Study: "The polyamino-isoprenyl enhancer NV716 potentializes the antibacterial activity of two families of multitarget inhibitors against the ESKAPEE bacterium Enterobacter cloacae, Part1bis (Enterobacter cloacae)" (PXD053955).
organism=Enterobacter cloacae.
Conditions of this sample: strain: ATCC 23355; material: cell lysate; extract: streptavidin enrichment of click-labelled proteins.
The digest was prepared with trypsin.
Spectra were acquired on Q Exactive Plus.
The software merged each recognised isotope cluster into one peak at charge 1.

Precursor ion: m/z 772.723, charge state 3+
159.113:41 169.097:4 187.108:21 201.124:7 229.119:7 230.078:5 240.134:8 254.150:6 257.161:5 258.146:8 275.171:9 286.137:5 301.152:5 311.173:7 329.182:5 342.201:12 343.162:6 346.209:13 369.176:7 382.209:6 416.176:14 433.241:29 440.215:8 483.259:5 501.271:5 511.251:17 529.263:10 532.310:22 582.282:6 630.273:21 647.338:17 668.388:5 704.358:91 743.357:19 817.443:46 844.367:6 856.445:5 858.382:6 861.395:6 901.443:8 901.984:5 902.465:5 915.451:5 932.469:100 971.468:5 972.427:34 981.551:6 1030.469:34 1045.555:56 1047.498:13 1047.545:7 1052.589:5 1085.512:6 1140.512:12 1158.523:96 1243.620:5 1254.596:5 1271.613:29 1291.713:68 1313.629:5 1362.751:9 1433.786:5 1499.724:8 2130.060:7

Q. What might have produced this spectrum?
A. SVNDIKDEEQILDLGDVSAQK (prob. 99%)

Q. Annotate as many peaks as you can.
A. 159.113 a2; 169.097 b2-18; 187.108 b2; 201.124 DI-28 internal; 229.119 DI internal; 230.078 ND internal; 257.161 y2-18; 258.146 y2-17; 275.171 y2; 301.152 b3; 329.182 b6^2; 342.201 ILD internal; 343.162 NDI internal; 346.209 y3; 416.176 b4; 433.241 y4; 501.271 a5; 511.251 b5-18; 529.263 b5; 532.310 y5; 647.338 y6; 704.358 y7; 817.443 y8; 915.451 y9-17; 932.469 y9; 1030.469 b9; 1045.555 y10; 1140.512 b10-18; 1158.523 b10; 1243.620 a11; 1254.596 b11-17; 1271.613 b11; 1499.724 b13; 2130.060 y19

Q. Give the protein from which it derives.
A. Phosphoglycerate kinase (pgk, A0A6S5JWX2), residues 273 to 293.

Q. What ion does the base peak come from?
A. Assignment for m/z 932.469: y9, i.e. the last 9 residues (DLGDVSAQK), charge 1+.

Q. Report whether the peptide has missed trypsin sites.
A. 1 skipped, after K6.

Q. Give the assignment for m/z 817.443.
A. Ion: y8. m/z: 817.443. Corresponds to the last 8 residues (LGDVSAQK), charge 1+.